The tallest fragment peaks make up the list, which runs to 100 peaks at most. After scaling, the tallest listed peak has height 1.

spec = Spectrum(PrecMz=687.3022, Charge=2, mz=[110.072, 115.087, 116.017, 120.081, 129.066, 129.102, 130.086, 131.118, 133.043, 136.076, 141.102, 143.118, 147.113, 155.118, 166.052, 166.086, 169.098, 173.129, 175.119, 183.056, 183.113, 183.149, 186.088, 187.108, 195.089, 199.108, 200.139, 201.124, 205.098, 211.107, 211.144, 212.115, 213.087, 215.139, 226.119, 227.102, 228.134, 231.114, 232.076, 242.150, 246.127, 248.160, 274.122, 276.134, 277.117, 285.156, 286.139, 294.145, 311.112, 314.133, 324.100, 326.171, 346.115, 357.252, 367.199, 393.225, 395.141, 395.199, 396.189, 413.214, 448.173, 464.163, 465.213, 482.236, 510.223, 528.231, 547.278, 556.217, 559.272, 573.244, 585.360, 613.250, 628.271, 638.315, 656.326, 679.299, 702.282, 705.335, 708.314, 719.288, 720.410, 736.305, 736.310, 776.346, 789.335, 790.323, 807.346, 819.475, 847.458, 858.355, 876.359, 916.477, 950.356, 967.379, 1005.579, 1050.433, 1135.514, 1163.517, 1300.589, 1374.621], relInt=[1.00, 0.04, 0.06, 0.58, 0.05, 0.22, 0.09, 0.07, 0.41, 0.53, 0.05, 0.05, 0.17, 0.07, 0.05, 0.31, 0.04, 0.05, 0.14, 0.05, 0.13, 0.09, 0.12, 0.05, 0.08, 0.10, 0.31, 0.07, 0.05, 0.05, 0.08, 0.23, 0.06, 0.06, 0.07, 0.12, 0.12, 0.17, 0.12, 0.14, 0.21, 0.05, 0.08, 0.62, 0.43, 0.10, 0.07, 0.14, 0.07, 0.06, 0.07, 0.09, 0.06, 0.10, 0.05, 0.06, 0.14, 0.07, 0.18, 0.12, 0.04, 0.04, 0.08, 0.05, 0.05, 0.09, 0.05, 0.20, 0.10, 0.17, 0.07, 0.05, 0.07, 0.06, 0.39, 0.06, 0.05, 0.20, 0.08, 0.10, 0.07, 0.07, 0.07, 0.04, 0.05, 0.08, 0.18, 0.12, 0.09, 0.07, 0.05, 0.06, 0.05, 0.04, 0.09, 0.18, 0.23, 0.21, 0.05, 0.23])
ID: QVGQC(cam)YAC(cam)IQF
Certainty: high, 99%
PTMs: carbamidomethylation on C5 and carbamidomethylation on C8 | Calculated mass: 1372.5904 Da | Matched intensity: 40% | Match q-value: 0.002 | Observed mass: 1372.590 Da
Explained peaks:
120.081,imm. F
133.043,imm. C(cam)
136.076,imm. Y
166.086,y1
200.139,a2
211.107,b2-NH3
228.134,b2
276.134,y2-H2O
277.117,y2-NH3
285.156,b3
294.145,y2
346.115,internal-GQC(cam)
395.141,internal-C(cam)YA
395.199,b4-H2O
396.189,b4-NH3
413.214,b4
556.217,b5-NH3
573.244,b5
708.314,a6
719.288,b6-NH3
736.310,b6
789.335,b7-H2O
790.323,b7-NH3
807.346,b7
950.356,b8-NH3
967.379,b8

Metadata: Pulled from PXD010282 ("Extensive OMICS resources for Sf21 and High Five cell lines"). Organisms in this study: Spodoptera frugiperda and Trichoplusia ni. Recorded for this sample: strain: Sf21; material: cells; extract: tryptic peptides, high pH reversed-phase prefractionated; method: MaxQuant Andromeda peak list, HCD FTMS. Cleaved with trypsin. Fragment peaks have been charge-reduced to 1+ wherever their charge could be determined.